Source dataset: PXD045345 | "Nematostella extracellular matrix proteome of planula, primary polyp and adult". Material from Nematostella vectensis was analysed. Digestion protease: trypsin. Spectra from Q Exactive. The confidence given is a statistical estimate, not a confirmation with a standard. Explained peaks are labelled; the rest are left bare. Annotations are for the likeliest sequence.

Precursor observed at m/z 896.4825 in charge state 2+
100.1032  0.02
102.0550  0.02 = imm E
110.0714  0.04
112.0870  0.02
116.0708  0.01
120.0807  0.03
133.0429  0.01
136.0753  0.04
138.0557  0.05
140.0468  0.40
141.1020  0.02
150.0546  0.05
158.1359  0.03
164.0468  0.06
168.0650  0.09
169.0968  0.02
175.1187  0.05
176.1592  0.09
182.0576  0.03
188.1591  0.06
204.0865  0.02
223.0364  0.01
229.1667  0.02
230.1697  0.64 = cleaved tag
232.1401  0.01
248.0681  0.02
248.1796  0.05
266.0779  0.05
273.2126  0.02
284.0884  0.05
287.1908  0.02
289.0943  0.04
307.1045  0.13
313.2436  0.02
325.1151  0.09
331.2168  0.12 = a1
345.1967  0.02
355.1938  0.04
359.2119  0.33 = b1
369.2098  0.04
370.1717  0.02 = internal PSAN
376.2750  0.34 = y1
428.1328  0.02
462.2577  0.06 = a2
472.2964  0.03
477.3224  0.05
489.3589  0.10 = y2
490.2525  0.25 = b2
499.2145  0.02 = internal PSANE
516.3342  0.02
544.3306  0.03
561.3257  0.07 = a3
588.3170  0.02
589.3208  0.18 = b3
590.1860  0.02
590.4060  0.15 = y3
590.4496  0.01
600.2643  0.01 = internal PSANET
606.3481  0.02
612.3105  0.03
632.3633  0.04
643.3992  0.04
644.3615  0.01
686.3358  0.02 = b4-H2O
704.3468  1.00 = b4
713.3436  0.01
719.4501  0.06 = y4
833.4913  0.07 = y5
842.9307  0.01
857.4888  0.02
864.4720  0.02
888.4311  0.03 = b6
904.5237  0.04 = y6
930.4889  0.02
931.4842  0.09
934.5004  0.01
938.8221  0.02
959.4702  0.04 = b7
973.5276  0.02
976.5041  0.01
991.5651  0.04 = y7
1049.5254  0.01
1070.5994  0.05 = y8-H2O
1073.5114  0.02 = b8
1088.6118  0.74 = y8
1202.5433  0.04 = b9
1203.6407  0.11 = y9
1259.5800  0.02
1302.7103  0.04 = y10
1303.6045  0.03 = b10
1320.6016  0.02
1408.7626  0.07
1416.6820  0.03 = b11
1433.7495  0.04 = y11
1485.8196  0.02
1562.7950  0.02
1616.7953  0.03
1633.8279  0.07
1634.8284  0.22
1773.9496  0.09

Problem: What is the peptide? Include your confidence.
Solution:
  (+229.16)-EMVDPSANETLK(+229.16) (prob. 99%)

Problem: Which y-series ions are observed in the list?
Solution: y1, y2, y3, y4, y5, y6, y7, y8, y9, y10 and y11.

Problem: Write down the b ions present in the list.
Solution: b1, b2, b3, b4, b6, b7, b8, b9, b10 and b11.